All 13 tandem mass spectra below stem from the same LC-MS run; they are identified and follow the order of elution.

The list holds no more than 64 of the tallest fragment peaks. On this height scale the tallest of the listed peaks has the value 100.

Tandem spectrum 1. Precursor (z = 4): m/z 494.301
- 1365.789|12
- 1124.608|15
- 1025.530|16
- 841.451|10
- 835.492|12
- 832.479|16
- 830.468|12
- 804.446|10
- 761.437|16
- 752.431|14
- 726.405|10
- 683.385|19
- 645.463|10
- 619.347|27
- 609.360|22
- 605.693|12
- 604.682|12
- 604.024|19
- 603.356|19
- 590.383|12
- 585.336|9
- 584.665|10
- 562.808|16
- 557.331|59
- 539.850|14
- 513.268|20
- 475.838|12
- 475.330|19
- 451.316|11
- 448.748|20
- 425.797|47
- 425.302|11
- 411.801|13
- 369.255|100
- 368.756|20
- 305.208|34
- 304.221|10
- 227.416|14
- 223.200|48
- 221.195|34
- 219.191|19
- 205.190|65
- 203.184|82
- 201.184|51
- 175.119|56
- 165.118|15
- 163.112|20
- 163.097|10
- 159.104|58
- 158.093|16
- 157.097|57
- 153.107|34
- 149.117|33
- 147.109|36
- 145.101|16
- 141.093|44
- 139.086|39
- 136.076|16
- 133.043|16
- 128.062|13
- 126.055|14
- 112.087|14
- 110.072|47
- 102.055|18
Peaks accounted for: b1^2 369.255; y1 175.119; b2^2 425.797; y7^2 619.347; y5^2 513.268; y4^2 448.748; b3^2 475.330; imm(E) 102.055; y5 1025.530; imm(C(cam)) 133.043; y6^2 562.808; y1-17 158.093; y6 1124.608; b4^2 539.850; imm(R-17) 112.087; y2-17 590.383
Candidate sequences:
  [iTRAQ8plex]-K[iTRAQ8plex]LVEEC[Carbamidomethyl]K[iTRAQ8plex]R, probability 0.99
Calculated mass: 1973.1860 Da

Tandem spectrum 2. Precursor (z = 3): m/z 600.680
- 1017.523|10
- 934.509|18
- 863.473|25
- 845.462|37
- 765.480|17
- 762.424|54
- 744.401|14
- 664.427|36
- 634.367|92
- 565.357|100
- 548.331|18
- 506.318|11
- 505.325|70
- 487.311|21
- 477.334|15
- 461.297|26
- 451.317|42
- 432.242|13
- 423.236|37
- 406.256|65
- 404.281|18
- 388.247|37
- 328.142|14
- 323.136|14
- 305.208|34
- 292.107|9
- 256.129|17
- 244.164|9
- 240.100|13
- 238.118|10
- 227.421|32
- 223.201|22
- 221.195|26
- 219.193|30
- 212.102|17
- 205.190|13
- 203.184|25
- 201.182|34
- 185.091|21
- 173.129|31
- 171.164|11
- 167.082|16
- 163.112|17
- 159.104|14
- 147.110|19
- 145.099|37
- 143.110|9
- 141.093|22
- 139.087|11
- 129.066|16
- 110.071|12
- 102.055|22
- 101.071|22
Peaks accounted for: y2 565.357; b3 634.367; b2 505.325; b1 406.256; b4 762.424; y1 451.317; b5-18 845.462; y3 664.427; intact tag 305.208; b5 863.473; imm(Q) 101.071; imm(E) 102.055; b2-18 487.311; y2-17 548.331; b6 934.509; a2 477.334
Candidate sequences:
  [iTRAQ8plex]-TVEQTATTVNK[iTRAQ8plex], probability 0.99
Calculated mass: 1799.0250 Da

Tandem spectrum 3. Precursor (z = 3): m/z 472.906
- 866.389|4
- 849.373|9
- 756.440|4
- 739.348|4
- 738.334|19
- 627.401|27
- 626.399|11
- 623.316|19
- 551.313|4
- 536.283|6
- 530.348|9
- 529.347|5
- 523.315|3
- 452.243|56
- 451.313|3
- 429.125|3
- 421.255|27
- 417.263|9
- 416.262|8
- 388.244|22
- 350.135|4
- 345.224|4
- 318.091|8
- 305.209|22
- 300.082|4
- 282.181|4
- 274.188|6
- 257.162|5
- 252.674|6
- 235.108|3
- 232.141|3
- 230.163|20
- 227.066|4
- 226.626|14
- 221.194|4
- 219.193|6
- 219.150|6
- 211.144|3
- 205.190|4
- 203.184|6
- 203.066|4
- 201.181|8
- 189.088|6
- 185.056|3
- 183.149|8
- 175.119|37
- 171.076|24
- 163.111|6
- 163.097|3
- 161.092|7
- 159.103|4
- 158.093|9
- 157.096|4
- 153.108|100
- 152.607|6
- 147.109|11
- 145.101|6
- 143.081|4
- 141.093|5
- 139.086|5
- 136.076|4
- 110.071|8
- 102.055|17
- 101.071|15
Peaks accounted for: b1 452.243; y1 175.119; y3 421.255; y6 738.334; y5 623.316; imm(Q) 101.071; y7-17 849.373; y1-17 158.093; int. DSD 318.091; y2 274.188; y4 536.283; y2-17 257.162; int. SDF 350.135; b2 551.313; y7 866.389; int. DSD-18 300.082; a2 523.315
Candidate sequences:
  [iTRAQ8plex]-M[Oxidation]VQDSDFVR, probability 0.99
Calculated mass: 1415.7022 Da

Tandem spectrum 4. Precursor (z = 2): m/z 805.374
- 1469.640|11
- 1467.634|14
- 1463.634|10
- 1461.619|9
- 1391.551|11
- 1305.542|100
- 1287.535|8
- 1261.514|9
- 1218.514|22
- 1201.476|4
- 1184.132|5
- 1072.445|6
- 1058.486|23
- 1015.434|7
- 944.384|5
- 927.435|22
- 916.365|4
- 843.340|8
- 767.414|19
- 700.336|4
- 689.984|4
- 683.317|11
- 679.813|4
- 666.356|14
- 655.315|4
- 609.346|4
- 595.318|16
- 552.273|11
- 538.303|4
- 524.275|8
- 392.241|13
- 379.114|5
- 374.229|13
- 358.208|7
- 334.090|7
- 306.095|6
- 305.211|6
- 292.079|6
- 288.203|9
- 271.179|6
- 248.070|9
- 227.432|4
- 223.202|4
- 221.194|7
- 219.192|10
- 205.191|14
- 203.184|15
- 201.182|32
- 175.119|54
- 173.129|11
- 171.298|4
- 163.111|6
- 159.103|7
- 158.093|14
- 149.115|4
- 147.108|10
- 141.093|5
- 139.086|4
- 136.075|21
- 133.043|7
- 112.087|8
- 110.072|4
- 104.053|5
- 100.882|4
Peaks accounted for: y1 175.119; y9 1058.486; y8 927.435; y10 1218.514; imm(Y) 136.075; y7 767.414; y5 595.318; y1-17 158.093; y6 666.356; b1 392.241; b2 552.273; b3 683.317; y2 288.203; b4 843.340; a2 524.275; imm(R-17) 112.087; imm(C(cam)) 133.043; y3-17 358.208; b6 1015.434; int. C[Carbamidomethyl]M 292.079; intact tag 305.211; b7 1072.445; y2-17 271.179; b5 944.384; imm(M) 104.053; y4 538.303; y10-17 1201.476; a3 655.315
Candidate sequences:
  [iTRAQ8plex]-SC[Carbamidomethyl]MC[Carbamidomethyl]TAGYSLR, probability 0.99
Calculated mass: 1608.7365 Da

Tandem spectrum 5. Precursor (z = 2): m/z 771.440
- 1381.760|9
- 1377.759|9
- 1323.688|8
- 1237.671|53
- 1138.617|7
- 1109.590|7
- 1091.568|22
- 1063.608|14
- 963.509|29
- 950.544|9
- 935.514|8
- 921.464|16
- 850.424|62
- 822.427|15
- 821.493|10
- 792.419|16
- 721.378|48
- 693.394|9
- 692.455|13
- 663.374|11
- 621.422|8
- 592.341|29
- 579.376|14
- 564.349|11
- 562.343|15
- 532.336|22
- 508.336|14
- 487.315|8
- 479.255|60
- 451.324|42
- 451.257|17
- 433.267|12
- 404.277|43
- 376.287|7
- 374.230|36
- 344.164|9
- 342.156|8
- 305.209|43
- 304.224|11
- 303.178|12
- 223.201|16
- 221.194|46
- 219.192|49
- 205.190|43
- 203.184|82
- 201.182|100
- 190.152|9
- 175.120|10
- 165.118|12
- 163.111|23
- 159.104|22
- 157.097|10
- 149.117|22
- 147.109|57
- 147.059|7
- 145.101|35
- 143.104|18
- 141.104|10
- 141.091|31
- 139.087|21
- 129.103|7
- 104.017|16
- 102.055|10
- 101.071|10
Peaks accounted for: intact tag 305.209; b1 404.277; y1 451.324; b7 1091.568; b2 532.336; b4 792.419; b5 921.464; y2 508.336; b3 663.374; imm(E) 102.055; imm(Q) 101.071; y3 621.422; y7 1138.617; a1 376.287
Candidate sequences:
  [iTRAQ8plex]-VQMEELGK[iTRAQ8plex], probability 0.90
Calculated mass: 1540.8744 Da

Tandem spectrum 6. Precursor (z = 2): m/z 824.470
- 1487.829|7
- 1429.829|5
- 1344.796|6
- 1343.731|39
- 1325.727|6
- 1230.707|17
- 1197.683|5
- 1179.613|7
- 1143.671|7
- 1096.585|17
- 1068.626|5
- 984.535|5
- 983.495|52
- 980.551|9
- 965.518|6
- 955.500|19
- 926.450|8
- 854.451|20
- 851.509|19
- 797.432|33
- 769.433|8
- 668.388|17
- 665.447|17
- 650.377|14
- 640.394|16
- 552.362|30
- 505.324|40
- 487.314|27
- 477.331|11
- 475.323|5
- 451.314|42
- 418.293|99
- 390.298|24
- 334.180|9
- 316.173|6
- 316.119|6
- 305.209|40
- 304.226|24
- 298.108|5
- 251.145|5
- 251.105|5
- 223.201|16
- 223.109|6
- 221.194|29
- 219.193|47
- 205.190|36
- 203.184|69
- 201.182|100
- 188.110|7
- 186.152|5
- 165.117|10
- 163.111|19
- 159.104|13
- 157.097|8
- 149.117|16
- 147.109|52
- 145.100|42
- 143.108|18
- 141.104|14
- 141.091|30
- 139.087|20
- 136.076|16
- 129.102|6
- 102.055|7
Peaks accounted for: b1 418.293; b6 983.495; y1 451.314; b2 505.324; intact tag 305.209; b4 797.432; y2 552.362; b2-18 487.314; a1 390.298; b5 854.451; y5 851.509; a6 955.500; b3 668.388; y3 665.447; b7 1096.585; imm(Y) 136.076; a3 640.394; b3-18 650.377; a2 477.331; y6 980.551; a4 769.433; imm(E) 102.055; b8-18 1179.613
Candidate sequences:
  [iTRAQ8plex]-LSYEGELTK[iTRAQ8plex], probability 0.99
Calculated mass: 1646.9341 Da

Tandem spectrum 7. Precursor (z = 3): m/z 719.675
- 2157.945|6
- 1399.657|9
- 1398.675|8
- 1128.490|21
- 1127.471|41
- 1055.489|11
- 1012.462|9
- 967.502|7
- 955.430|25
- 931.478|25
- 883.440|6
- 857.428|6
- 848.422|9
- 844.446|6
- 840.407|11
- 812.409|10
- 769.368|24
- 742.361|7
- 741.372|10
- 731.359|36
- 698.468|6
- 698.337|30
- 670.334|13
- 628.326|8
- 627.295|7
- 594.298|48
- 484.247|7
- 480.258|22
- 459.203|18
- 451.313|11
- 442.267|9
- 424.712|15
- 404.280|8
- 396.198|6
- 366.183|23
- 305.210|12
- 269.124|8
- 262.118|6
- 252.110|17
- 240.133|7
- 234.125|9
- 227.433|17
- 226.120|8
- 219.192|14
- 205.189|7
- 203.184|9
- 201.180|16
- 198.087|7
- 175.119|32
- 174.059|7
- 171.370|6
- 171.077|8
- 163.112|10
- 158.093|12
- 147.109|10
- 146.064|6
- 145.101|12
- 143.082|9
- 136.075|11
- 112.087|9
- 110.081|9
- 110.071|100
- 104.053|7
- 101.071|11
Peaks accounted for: imm(H) 110.071; y5 594.298; b11 1127.471; y6 731.359; y1 175.119; b6 698.337; b9 955.430; y8 931.478; b7 769.368; y6^2 366.183; y4 480.258; b3 459.203; int. HN 252.110; a6 670.334; y1-17 158.093; b8 840.407; a7 741.372; a8 812.409; int. NF-28 234.125; b10 1012.462; int. AA 143.082; imm(R-17) 112.087; b5 627.295; b1 174.059; imm(M) 104.053; int. PAA 240.133; a1 146.064; y7 844.446; int. NF 262.118
Candidate sequences:
  [Acetyl]-MERPAAAADGDVSLHNFSAR, probability 0.99
Calculated mass: 2156.0069 Da

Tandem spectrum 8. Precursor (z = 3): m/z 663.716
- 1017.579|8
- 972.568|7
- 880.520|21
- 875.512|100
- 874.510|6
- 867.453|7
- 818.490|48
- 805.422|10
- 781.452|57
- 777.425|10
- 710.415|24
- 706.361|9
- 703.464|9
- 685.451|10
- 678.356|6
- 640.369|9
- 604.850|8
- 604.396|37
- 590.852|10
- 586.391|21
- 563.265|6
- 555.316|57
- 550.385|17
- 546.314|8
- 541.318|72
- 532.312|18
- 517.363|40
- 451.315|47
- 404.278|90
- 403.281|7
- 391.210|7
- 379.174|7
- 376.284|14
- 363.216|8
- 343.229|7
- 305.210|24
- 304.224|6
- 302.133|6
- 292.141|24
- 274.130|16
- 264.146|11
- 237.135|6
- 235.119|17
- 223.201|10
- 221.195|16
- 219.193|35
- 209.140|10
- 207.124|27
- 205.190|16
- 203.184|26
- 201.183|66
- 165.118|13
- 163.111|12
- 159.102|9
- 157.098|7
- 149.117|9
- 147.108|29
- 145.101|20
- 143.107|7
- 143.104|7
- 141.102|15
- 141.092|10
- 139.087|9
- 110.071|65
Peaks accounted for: b6 875.512; b1 404.278; imm(H) 110.071; b8^2 555.316; y4 781.452; b5 818.490; y1 451.315; b2 517.363; b3 604.396; int. PH-28 207.124; y3 710.415; intact tag 305.210; int. GPH 292.141; y5 880.520; int. PH 235.119; y2 550.385; a1 376.284; int. HV-28 209.140; b4-18 685.451; b4 703.464; b10^2 640.369; b9^2 604.850; y6 1017.579; b8-18^2 546.314; b7 972.568; int. GPHV 391.210; int. HV 237.135; int. SVD 302.133
Candidate sequences:
  [iTRAQ8plex]-VLSVDGPHVAC[Carbamidomethyl]VK[iTRAQ8plex], probability 0.99
Calculated mass: 1988.1338 Da

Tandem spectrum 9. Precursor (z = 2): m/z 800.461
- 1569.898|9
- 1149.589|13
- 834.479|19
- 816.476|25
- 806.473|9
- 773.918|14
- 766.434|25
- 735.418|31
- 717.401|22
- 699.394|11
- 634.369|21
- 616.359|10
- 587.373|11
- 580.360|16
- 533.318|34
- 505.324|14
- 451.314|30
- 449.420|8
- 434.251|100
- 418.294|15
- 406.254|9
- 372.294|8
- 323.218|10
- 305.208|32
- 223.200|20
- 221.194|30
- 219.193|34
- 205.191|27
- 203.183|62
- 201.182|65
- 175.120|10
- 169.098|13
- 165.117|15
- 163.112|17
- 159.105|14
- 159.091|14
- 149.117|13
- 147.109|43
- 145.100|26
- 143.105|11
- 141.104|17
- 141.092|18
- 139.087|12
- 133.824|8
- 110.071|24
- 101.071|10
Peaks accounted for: b1 434.251; b2 533.318; intact tag 305.208; b4 735.418; y1 451.314; b5-18 816.476; y3 766.434; b4-18 717.401; b3 634.369; b5 834.479; y2 580.360; imm(W) 159.091; a2 505.324; b7 1149.589; b3-18 616.359; a1 406.254
Candidate sequences:
  [iTRAQ8plex]-EVTTVWEK[iTRAQ8plex], probability 0.99
Calculated mass: 1598.9129 Da

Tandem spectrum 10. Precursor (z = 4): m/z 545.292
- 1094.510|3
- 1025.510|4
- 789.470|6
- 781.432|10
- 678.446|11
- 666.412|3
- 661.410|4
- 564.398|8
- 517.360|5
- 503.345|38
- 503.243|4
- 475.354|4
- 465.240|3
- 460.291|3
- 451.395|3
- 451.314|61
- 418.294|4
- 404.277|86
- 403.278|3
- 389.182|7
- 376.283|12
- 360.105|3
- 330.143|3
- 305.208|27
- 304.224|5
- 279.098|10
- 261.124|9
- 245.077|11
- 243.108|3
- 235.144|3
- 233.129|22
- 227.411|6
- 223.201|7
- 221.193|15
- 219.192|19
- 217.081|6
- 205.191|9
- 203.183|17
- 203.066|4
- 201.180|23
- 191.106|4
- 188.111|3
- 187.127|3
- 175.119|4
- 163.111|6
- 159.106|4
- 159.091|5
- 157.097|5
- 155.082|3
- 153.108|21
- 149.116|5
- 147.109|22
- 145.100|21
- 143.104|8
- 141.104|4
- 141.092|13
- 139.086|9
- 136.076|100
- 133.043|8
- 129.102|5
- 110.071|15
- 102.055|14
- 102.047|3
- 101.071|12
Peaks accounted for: imm(Y) 136.076; b1 404.277; y1 451.314; b2 503.345; intact tag 305.208; imm(E) 102.055; imm(Q) 101.071; a1 376.283; y3 678.446; int. DE 245.077; b4 781.432; y2 564.398; int. PYQ 389.182; y4-17 789.470; int. DE-28 217.081; a2 475.354; b6 1025.510; int. DS 203.066; y3-17 661.410; b3 666.412; b7-18 1094.510; int. QN 243.108
Candidate sequences:
  [iTRAQ8plex]-VVYDEDSPYQNIK[iTRAQ8plex], probability 0.99
Calculated mass: 2177.1466 Da

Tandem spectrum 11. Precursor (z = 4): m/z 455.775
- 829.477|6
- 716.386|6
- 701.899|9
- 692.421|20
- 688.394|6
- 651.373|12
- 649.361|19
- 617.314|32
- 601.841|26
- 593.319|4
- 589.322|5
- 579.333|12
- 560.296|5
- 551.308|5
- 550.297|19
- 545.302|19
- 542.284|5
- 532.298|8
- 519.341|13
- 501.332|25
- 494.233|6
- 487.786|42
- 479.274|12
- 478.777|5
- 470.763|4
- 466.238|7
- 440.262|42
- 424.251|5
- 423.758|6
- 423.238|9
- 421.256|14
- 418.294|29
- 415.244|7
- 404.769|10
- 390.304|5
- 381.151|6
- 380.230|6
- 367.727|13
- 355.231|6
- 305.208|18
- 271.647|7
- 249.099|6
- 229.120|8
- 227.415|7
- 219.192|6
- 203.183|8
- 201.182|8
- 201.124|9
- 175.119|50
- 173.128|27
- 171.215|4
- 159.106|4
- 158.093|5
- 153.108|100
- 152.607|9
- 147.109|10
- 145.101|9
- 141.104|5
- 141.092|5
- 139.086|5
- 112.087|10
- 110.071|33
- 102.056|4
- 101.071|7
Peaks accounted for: y1 175.119; y4 440.262; y8^2 487.786; imm(H) 110.071; b1 418.294; int. TV-28 173.128; y10^2 601.841; b2-18 501.332; y6-17 692.421; y9^2 545.302; b2 519.341; y11^2 651.373; y8-17^2 479.274; y5-17 579.333; imm(R-17) 112.087; y12^2 701.899; int. TV 201.124; y4-17 423.238; int. LD 229.120; imm(Q) 101.071; y7-17^2 415.244; y7^2 423.758; int. DQH 381.151; y7-17 829.477; y6^2 355.231; int. LDQH 494.233; y1-17 158.093; a1 390.304; y10-17^2 593.319
Candidate sequences:
  [iTRAQ8plex]-ITVLDQHLRPPAR, probability 0.99
Calculated mass: 1819.0735 Da

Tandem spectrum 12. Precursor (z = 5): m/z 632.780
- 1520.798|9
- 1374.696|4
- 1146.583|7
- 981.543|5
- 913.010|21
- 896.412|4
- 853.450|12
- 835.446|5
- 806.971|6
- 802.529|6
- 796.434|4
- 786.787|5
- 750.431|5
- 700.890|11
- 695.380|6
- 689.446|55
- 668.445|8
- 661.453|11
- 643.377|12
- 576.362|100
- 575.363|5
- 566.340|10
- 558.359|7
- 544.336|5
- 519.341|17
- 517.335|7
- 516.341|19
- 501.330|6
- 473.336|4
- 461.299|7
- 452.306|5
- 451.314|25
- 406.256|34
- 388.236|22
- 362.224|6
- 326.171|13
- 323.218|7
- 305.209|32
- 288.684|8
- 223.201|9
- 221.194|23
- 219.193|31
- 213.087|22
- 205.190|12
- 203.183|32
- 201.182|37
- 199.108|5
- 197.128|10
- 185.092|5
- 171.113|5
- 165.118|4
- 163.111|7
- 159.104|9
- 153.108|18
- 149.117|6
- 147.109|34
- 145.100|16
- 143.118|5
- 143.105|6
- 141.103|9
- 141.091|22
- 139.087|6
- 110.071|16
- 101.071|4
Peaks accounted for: b3 576.362; b4 689.446; b1 406.256; intact tag 305.209; y1 451.314; int. PD 213.087; y11^2 913.010; b2 519.341; int. PDL 326.171; y6^2 643.377; y5 853.450; y7^2 700.890; a4 661.453; y2 566.340; b7^2 668.445; b3-18 558.359; b2-18 501.330; y3 695.380; b5 802.529; y9^2 806.971; y8^2 750.431; y5-18 835.446; int. IG-28 143.118; y13^3 786.787; int. PD-28 185.092; int. IG 171.113; y4 796.434
Candidate sequences:
  [iTRAQ8plex]-TIGILTK[iTRAQ8plex]PDLVDK[iTRAQ8plex]GTEDK[iTRAQ8plex], probability 0.99
Calculated mass: 3158.8837 Da

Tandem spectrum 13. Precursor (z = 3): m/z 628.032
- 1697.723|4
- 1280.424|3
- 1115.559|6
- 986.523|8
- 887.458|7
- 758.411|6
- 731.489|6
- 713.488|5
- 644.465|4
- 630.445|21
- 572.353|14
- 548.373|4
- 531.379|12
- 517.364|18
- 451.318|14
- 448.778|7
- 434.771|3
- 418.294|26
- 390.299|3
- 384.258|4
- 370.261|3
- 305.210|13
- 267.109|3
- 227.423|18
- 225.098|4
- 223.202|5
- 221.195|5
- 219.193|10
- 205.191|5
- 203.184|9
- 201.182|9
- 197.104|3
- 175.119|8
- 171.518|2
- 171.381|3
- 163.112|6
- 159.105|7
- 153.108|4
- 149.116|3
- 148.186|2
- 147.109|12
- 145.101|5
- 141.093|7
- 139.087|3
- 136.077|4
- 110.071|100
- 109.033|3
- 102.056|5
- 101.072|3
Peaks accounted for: imm(H) 110.071; b1 418.294; b3 630.445; b2 517.364; y5 572.353; intact tag 305.210; y1 175.119; y9 986.523; b5^2 448.778; y8 887.458; y7 758.411; y10 1115.559; imm(E) 102.056; b4^2 384.258; imm(Q) 101.072; a1 390.299; int. HE 267.109
Candidate sequences:
  [iTRAQ8plex]-IVLHEVEADVAQVR, probability 0.90
Calculated mass: 1881.0627 Da

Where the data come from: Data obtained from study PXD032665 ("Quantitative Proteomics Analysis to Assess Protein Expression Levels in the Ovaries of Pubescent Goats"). The origin of the sample is Capra hircus. The proteins had been digested by trypsin. Measured on Q Exactive HF.